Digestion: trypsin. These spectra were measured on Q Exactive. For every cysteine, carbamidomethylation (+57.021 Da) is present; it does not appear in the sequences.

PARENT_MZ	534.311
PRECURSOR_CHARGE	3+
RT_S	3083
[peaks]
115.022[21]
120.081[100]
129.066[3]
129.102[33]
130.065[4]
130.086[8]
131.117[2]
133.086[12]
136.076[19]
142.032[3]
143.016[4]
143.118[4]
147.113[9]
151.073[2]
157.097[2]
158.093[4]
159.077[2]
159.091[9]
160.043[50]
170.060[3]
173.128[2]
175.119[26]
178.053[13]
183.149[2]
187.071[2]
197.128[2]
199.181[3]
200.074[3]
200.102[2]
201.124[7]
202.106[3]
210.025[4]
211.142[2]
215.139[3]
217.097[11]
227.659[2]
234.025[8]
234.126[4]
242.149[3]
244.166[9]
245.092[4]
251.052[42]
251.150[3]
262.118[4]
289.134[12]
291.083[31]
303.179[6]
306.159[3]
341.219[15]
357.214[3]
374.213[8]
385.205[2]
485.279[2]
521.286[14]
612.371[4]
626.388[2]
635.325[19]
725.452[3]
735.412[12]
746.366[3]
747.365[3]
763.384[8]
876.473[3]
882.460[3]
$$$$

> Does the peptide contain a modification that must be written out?
No modifications to list.

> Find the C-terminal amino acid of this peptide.
R (arginine).

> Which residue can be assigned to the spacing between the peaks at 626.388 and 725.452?
Gap of 99.064 observed, consistent with residue mass 99.068 for valine (V).

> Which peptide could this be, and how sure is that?
IKDIVGVLQNFAQR
Confidence: very high, 99%
Runners-up: none found

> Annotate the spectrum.
120.081 immonium F; 158.093 y1-NH3; 175.119 y1; 303.179 y2; 341.219 internal VLQ; 357.214 b3; 374.213 y3; 385.205 internal DIVG; 521.286 y4; 626.388 b6; 635.325 y5; 725.452 b7; 735.412 y13-H2O++; 746.366 y6-NH3; 763.384 y6; 876.473 y7

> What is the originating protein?
LOC100036868 protein (LOC100036868, A1L2J8), residues 270 to 283; the same sequence is also encoded elsewhere (other genes: 1).

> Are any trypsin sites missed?
Uncut after K2; total 1.